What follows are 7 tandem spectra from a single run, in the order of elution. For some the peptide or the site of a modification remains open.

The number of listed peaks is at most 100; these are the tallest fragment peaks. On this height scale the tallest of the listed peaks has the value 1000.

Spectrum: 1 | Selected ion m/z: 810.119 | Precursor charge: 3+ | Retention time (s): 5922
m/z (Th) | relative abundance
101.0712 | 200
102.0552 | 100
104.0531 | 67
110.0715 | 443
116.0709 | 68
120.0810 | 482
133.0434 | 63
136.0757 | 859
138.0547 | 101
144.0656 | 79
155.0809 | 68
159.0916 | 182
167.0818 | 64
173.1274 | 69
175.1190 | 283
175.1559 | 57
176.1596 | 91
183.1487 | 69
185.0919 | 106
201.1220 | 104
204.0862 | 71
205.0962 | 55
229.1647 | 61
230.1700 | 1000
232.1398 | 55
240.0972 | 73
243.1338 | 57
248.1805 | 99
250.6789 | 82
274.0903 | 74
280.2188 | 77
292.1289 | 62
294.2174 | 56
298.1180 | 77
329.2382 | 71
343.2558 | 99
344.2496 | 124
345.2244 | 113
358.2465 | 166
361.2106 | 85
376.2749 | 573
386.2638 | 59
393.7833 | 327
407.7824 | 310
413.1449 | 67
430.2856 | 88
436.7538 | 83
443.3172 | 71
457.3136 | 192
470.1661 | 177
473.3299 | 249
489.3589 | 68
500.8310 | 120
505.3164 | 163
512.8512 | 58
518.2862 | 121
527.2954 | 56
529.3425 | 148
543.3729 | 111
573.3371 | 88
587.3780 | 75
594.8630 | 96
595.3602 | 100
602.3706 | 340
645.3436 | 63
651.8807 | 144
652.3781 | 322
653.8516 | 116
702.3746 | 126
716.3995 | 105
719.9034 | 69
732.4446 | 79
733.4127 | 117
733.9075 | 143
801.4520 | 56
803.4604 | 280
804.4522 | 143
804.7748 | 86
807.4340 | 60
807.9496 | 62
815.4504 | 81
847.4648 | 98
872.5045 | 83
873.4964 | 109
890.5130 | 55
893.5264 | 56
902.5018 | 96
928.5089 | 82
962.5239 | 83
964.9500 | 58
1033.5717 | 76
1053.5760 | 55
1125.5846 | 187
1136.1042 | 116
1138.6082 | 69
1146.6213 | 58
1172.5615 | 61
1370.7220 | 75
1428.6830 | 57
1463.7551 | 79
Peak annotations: 175.1190: y1; 232.1398: y2; 345.2244: y3; 573.3371: y5; 702.3746: y6; 815.4504: y7; 962.5239: y8; 1125.5846: y9; 1428.6830: y12; 294.2174: b1^2; 358.2465: b2^2; 407.7824: b3^2; 457.3136: b4^2; 500.8310: b5^2; 529.3425: b6^2; 594.8630: b7^2; 652.3781: b8^2; 733.9075: b9^2; 807.4340: b10^2; 928.5089: b12^2; 1033.5717: b14-H2O^2; 804.4522: prec-NH3^3; 101.0712: Imm-Q; 102.0552: Imm-E; 104.0531: Imm-M; 120.0810: Imm-F; 136.0757: Imm-Y; 230.1700: cleaved tag; 595.3602: b7^2 13C
Peptide: [TMT6plex]-K[TMT6plex]QVVSGMN[Deamidated]YFLEVEIGR (prob. 98%)
Bond coverage: 15 of 16
Stretches of unproven order: V13-E14

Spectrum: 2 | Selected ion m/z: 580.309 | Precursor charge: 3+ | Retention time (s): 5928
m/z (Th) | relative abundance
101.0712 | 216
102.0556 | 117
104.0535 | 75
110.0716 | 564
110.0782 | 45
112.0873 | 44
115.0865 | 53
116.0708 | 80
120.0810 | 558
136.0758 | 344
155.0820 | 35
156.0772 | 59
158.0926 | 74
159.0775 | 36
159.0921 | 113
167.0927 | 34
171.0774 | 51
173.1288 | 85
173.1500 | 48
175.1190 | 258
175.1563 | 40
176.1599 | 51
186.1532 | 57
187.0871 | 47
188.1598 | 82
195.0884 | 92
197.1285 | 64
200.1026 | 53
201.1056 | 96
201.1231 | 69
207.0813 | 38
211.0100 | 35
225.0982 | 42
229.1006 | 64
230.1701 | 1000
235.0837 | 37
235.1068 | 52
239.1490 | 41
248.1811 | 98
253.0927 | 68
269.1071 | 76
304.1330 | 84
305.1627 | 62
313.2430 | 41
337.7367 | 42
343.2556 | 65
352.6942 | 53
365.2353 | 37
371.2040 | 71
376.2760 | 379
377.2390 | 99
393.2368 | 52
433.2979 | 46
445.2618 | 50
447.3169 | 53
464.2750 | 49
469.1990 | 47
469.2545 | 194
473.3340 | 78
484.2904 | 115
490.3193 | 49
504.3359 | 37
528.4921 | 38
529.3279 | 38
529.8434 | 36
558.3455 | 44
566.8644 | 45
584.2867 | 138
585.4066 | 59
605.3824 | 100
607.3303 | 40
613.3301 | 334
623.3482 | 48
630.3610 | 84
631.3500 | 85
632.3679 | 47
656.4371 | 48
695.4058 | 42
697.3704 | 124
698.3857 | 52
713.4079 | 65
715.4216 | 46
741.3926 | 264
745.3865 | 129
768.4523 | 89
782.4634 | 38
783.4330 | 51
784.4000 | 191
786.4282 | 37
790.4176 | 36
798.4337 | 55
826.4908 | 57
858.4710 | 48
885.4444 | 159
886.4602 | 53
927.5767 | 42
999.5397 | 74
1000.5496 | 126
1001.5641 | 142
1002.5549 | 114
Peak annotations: 175.1190: y1; 469.2545: y3; 584.2867: y4; 697.3704: y5; 784.4000: y6; 885.4444: y7; 371.2040: b3; 484.2904: b4; 613.3301: b5; 741.3926: b6; 158.0926: y1-NH3; 305.1627: y2-NH3; 239.1490: b2-NH3; 120.0810: b2-NH3^2; 101.0712: Imm-Q; 102.0556: Imm-E; 112.0873: Imm-R-NH3
Peptide: VRDIEQLTSLDFFR (prob. 99%)
Bond coverage: 10 of 13
Stretches of unproven order: V1-D3

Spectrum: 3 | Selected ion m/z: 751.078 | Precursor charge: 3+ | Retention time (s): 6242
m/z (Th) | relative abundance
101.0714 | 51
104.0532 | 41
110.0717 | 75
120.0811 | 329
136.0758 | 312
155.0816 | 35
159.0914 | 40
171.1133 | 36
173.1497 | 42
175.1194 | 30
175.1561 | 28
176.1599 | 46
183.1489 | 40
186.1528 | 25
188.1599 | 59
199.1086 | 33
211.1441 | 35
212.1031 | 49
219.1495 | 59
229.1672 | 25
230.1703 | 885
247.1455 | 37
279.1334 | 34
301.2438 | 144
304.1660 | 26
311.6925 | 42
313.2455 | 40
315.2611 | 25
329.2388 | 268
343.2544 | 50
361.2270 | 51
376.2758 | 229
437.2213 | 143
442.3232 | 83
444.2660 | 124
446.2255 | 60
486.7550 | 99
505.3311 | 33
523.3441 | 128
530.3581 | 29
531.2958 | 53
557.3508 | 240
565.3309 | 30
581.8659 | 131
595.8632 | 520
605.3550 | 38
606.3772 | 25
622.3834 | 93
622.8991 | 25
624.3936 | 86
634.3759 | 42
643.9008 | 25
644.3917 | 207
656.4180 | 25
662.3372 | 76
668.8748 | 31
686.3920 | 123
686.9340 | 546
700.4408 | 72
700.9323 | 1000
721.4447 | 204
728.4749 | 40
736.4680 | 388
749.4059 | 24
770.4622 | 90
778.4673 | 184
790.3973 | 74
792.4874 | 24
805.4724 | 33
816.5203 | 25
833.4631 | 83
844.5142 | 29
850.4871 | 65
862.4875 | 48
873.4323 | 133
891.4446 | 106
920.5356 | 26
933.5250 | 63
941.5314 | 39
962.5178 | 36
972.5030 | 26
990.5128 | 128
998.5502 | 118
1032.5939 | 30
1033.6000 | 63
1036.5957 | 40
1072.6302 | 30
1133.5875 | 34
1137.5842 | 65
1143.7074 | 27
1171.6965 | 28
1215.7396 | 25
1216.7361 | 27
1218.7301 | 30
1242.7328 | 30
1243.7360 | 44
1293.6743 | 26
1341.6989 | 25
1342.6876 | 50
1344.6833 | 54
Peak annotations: 376.2758: y1; 523.3441: y2; 624.3936: y3; 721.4447: y4; 361.2270: y4^2; 778.4673: y5; 941.5314: y6; 998.5502: y7; 329.2388: b1; 444.2660: b2; 531.2958: b3; 505.3311: y2-H2O; 606.3772: y3-H2O; 301.2438: a1; 304.1660: internal-FVG; 101.0714: Imm-Q; 104.0532: Imm-M; 120.0811: Imm-F; 136.0758: Imm-Y; 230.1703: cleaved tag
Peptide: [TMT6plex]-VN[Deamidated]SM[Oxidation]QTVFVGYGPTFK[TMT6plex] picked at isotope +1 (prob. 80%); [TMT6plex]-VNSM[Oxidation]QTVFVGYGPTFK[TMT6plex] picked at isotope +2 (prob. 5%)

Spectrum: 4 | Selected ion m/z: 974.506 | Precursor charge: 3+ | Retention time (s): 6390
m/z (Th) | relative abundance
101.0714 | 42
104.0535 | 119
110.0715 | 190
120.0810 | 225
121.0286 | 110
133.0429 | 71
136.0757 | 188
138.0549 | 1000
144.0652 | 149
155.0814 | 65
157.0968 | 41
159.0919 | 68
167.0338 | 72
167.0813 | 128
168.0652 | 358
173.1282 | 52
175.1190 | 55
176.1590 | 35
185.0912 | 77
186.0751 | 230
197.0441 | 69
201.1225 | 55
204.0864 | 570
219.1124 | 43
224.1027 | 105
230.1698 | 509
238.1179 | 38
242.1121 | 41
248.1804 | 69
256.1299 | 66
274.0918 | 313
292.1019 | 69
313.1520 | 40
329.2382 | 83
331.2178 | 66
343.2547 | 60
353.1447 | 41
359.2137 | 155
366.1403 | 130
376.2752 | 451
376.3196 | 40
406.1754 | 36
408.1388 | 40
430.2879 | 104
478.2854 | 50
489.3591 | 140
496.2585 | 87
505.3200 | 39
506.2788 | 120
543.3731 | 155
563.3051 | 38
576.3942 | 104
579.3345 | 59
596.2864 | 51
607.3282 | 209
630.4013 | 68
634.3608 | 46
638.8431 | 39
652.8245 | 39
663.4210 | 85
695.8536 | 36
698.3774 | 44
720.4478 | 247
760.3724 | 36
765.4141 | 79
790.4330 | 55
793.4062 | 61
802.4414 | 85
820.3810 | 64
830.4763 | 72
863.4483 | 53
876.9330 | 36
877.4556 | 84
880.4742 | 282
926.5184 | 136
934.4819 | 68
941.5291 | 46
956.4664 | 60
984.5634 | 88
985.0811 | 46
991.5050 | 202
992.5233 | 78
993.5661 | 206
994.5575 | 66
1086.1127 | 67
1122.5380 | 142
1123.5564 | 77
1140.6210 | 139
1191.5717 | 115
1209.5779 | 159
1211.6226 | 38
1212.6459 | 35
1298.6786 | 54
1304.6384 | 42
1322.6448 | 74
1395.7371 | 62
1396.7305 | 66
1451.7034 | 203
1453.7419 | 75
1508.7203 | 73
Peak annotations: 376.2752: y1; 489.3591: y2; 576.3942: y3; 663.4210: y4; 720.4478: y5; 880.4742: y6; 993.5661: y7; 1140.6210: y8; 1298.6786: y10; 329.2382: b1; 430.2879: b2; 543.3731: b3; 630.4013: b4; 790.4330: b5; 877.4556: b6; 934.4819: b7; 991.5050: b8; 1122.5380: b9; 1209.5779: b10; 1322.6448: b11; 1451.7034: b12; 1508.7203: b13; 863.4483: y6-NH3; 956.4664: y16-NH3^2; 1191.5717: b10-H2O; 1304.6384: b11-H2O; 104.0535: Imm-M; 120.0810: Imm-F; 133.0429: Imm-C(cam); 230.1698: cleaved tag
Peptide: [TMT6plex]-VTISC[Carbamidomethyl]SGGMSLEGP[Oxidation]SAFLC[Carbamidomethyl]GSSLK[TMT6plex] picked at isotope +2 (prob. 90%)
Bond coverage: 22 of 23
Stretches of unproven order: S15-A16

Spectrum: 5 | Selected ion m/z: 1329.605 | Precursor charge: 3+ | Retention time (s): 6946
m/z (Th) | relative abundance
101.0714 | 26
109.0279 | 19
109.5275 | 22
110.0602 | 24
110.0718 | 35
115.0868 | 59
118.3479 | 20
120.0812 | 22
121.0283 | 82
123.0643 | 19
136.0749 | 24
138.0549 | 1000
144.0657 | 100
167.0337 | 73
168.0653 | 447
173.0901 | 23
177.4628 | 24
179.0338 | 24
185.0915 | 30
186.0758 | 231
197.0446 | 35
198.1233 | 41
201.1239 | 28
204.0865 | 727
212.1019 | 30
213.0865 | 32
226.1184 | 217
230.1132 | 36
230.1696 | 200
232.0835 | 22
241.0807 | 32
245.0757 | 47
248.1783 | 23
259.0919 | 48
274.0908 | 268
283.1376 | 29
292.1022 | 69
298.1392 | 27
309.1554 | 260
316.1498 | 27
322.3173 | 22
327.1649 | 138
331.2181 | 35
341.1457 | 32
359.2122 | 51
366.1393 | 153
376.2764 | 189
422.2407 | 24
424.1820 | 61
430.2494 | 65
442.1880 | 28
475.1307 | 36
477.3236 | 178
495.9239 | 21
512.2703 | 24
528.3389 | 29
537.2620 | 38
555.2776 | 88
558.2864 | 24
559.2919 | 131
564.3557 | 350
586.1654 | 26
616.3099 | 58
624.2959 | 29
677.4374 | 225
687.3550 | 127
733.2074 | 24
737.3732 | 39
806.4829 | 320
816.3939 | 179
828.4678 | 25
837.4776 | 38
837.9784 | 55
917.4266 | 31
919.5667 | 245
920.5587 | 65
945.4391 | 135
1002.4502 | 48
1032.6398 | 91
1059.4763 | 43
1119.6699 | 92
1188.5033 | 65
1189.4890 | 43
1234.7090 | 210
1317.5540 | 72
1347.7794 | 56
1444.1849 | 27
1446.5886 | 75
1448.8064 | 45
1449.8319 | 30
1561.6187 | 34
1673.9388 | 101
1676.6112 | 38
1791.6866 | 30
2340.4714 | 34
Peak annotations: 376.2764: y1; 477.3236: y2; 564.3557: y3; 677.4374: y4; 806.4829: y5; 919.5667: y6; 1032.6398: y7; 1119.6699: y8; 1234.7090: y9; 1347.7794: y10; 1673.9388: y13; 837.4776: y13^2; 359.2122: b1; 430.2494: b2; 559.2919: b3; 616.3099: b4; 687.3550: b5; 816.3939: b6; 945.4391: b7; 1002.4502: b8; 1059.4763: b9; 1188.5033: b10; 1317.5540: b11; 1446.5886: b12; 1561.6187: b13; 1791.6866: b15; 828.4678: y13-H2O^2; 331.2181: a1; 298.1392: internal-IDS-H2O; 309.1554: internal-PQT-H2O; 316.1498: internal-IDS; 327.1649: internal-PQT; 341.1457: internal-DPQ; 475.1307: internal-EDDD; 555.2776: internal-PQTID; 101.0714: Imm-Q; 230.1696: cleaved tag; 837.9784: y13^2 13C
Peptide: [TMT6plex]-EAEGAEEGGEEEDDDEEM[Oxidation]DPQTIDSLIELSTK[TMT6plex] picked at isotope +2 (prob. 99%)
Bond coverage: 25 of 31
Stretches of unproven order: E16-D19, P20-T22

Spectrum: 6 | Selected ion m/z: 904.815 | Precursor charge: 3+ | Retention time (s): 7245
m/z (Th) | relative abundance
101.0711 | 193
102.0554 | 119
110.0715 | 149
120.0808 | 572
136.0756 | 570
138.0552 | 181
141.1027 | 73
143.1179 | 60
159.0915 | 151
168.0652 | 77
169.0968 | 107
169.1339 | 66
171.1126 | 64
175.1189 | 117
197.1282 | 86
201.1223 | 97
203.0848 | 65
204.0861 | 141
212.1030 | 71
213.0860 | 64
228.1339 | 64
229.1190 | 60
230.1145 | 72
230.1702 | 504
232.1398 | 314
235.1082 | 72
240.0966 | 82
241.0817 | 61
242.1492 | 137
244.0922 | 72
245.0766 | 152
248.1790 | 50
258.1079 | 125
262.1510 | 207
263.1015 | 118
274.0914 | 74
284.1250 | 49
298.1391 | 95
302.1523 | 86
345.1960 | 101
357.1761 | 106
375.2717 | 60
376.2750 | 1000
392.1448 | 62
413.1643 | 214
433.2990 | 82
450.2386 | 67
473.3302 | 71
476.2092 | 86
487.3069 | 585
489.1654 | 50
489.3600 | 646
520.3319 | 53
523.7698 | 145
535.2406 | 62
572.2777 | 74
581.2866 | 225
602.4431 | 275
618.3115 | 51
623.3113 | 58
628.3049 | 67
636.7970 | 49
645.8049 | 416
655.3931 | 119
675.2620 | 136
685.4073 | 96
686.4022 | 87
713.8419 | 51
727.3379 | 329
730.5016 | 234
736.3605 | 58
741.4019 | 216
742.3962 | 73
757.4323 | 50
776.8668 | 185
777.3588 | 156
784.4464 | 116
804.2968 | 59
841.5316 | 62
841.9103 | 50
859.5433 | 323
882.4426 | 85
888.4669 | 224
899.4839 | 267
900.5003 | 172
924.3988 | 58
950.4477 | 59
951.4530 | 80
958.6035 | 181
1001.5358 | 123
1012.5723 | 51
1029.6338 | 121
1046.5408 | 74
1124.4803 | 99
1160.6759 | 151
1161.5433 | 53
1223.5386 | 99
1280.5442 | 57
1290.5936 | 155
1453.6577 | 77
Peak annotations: 376.2750: y1; 489.3600: y2; 602.4431: y3; 730.5016: y4; 859.5433: y5; 958.6035: y6; 1029.6338: y7; 1160.6759: y8; 487.3069: b2; 655.3931: b4; 784.4464: b5; 899.4839: b6; 450.2386: b6^2; 1046.5408: b7; 523.7698: b7^2; 1161.5433: b8; 581.2866: b8^2; 1290.5936: b9; 645.8049: b9^2; 1453.6577: b10; 727.3379: b10^2; 776.8668: b11^2; 841.5316: y5-H2O; 882.4426: b6-NH3; 572.2777: b8-H2O^2; 636.7970: b9-H2O^2; 141.1027: internal-PA-CO; 143.1179: internal-AV-CO; 169.0968: internal-PA; 171.1126: internal-AV; 201.1223: internal-VE-CO; 203.0848: internal-MA; 229.1190: internal-VE; 230.1145: internal-EQ-CO; 235.1082: internal-DF-CO; 240.0966: internal-EQ-H2O; 242.1492: internal-QI; 245.0766: internal-ED; 258.1079: internal-EQ; 263.1015: internal-DF; 298.1391: internal-EPA; 302.1523: internal-VMA; 357.1761: internal-VEQ; 392.1448: internal-EDF; 413.1643: internal-PAED; 675.2620: internal-PAEDFD; 101.0711: Imm-Q; 102.0554: Imm-E; 120.0808: Imm-F; 136.0756: Imm-Y; 230.1702: cleaved tag
Peptide: K[TMT6plex]EPAEDFDEYVMAVEQIIK[TMT6plex] (prob. 95%); [TMT6plex]-KEPAEDFDEYVMAVEQIIK[TMT6plex] (prob. 5%)
Bond coverage: 16 of 18
Stretches of unproven order: K1-E2, P3-A4

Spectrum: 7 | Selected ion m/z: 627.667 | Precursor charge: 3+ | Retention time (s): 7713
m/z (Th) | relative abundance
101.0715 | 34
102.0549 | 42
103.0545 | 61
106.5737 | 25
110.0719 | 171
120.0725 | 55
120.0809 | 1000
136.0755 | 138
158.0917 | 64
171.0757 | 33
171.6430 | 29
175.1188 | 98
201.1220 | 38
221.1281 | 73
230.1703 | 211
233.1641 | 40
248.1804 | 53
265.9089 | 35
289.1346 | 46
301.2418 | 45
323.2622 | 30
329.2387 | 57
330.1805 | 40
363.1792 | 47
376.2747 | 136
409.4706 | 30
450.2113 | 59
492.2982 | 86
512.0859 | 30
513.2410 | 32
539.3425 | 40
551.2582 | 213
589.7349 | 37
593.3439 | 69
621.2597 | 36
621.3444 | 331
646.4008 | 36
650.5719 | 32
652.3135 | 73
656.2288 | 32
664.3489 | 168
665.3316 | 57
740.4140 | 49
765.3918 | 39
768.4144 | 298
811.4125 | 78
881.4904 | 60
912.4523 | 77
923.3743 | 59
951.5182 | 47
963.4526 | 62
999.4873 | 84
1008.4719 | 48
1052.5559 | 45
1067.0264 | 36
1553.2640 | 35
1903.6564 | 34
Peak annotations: 175.1188: y1; 363.1792: y3; 450.2113: y4; 551.2582: y5; 664.3489: y6; 811.4125: y7; 912.4523: y8; 999.4873: y9; 329.2387: b1; 492.2982: b2; 621.3444: b3; 768.4144: b4; 881.4904: b5; 158.0917: y1-NH3; 289.1346: y2-NH3; 301.2418: a1; 593.3439: a3; 740.4140: a4; 201.1220: internal-LS; 102.0549: Imm-E; 120.0809: Imm-F; 136.0755: Imm-Y; 230.1703: cleaved tag
Peptide: [TMT6plex]-VYEFLSTFITSGMR picked at isotope +1 (prob. 99%)
Bond coverage: 12 of 13
Stretches of unproven order: G12-M13

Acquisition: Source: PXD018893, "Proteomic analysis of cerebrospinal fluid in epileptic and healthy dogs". The origin of the sample is Canis lupus familiaris. Experimental condition: material: cerebrospinal fluid. The protein sample was treated with trypsin for digestion. MS instrument: Q Exactive Plus.